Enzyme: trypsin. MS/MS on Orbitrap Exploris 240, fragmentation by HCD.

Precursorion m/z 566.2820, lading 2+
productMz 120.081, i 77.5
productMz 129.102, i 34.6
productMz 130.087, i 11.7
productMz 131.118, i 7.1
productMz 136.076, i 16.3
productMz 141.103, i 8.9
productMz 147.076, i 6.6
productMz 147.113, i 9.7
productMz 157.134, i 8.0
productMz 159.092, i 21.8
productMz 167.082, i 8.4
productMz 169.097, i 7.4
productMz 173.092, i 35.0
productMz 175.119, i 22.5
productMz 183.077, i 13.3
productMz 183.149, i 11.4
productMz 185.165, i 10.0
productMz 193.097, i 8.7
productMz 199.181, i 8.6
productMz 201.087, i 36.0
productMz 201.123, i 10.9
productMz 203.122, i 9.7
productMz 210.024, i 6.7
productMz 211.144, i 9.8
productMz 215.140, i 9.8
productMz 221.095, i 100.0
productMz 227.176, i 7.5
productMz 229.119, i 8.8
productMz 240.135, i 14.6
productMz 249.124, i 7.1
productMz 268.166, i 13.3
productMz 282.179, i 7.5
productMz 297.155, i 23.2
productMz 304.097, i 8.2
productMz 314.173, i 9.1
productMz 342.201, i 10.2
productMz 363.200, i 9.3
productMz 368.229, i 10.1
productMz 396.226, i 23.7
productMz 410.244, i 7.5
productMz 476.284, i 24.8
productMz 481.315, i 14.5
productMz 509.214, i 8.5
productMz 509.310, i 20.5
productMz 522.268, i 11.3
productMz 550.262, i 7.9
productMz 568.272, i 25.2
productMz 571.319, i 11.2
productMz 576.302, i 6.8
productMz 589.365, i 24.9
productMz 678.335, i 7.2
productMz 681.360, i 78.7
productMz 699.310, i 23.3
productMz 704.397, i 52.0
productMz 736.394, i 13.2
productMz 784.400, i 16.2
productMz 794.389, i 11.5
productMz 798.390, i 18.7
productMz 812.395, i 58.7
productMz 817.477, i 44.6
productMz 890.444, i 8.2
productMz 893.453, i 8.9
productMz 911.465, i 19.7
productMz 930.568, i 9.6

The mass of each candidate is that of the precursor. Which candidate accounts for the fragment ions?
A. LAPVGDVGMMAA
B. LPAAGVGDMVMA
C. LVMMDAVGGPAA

Selected: B, LPAAGVGDMVMA.

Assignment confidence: 0.99
Assignments:
y2 221.10
b2 211.14
b3 282.18
b5 410.24
b6 509.31
b8 681.36
b9 812.40
b10 911.47
b9-H2O 794.39
b10-H2O 893.45
a2 183.15
a6 481.32
a9 784.40
int. PAA 240.14
int. PAAG 297.16
int. GDM 304.10
int. PAAGV 396.23